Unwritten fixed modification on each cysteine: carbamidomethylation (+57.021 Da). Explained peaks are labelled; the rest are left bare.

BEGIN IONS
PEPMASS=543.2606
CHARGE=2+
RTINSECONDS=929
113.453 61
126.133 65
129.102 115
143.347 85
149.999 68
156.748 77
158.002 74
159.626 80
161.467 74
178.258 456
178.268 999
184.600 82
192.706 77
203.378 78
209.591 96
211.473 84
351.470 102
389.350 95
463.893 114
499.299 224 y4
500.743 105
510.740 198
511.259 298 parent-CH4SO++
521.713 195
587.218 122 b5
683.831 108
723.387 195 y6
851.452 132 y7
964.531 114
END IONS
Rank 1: SM[Oxidation]QHSPNLR (0.90)
Chemical formula: C43H72N16O15S | Precursor mass error: -1.6 ppm | Intensity explained: 21%

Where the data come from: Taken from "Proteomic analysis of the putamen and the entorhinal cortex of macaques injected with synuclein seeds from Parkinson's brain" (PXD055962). Conditions of this sample: organism: Papio (baboon). The proteins were cleaved with trypsin. Acquisition: HCD on Orbitrap Fusion Lumos.